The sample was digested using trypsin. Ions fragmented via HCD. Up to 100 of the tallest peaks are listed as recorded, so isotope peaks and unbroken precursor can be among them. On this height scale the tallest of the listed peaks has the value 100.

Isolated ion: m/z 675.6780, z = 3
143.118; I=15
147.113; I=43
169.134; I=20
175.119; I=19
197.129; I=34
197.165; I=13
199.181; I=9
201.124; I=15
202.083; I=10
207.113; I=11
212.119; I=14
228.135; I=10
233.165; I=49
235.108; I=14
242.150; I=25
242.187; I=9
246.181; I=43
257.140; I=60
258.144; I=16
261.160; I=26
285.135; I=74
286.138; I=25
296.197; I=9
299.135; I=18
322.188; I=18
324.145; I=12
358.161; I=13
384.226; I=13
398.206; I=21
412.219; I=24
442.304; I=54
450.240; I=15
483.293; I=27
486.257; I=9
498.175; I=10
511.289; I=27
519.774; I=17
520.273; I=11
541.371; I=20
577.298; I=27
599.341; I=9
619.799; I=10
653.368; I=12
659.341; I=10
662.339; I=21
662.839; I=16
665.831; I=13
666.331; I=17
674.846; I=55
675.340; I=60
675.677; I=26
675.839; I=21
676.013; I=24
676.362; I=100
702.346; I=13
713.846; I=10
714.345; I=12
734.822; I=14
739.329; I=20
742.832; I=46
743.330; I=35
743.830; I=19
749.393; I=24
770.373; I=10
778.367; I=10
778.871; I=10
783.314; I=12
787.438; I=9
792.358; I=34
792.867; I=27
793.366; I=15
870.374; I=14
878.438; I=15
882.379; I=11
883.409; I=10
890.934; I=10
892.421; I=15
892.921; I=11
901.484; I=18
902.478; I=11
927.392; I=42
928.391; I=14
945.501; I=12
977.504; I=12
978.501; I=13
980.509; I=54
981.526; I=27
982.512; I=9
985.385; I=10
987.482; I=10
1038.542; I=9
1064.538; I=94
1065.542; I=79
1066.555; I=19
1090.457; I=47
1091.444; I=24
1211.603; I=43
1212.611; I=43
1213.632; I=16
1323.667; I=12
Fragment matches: 147.113 [y1 +K] | 246.181 [y2 +V] | 442.304 [y4 +PV] | 541.371 [y5 +V] | 787.438 [y7 +MD] | 901.484 [y8 +N] | 1038.542 [y9 +H] | 519.774 [y9 2+] | 1323.667 [y12 +PST] | 662.339 [y12 2+] | 713.846 [y13 2+ +C] | 892.421 [y16 2+ +EDI] | 242.187 [b2 +KL] | 486.257 [b4 +ED] | 599.341 [b5 +I] | 702.346 [b6 +C] | 987.482 [b9 +PST] | 619.799 [b11 2+ +HN] | 742.832 [b13 2+ +MD] | 792.358 [b14 2+ +V] | 883.409 [y16-H2O 2+] | 675.677 [p 3+] | 286.138 [int. PST] | 296.197 [int. VPV] | 358.161 [int. LED] | 498.175 [int. HNMD] | 520.273 [y9 2+ M+1] | 662.839 [y12 2+ M+1] | 676.013 [p 3+ M+1] | 714.345 [y13 2+ M+1] | 743.330 [b13 2+ M+1] | 743.830 [b13 2+ M+2] | 892.921 [y16 2+ M+1]
Putative IDs:
  KLEDICPSTHNMDVPVVK: very high, 99%
Modified residues: none | Chemical formula: C87H145N23O28S2 | Calculated monoisotopic mass: 2024.0071 Da | Error: +2.5 ppm | Intensity explained: 27% | Cleavages seen: 11 of 17 | Residues the ladder does not order: K1-L2, E3-D4, P7-T9, M12-D13, P15-V16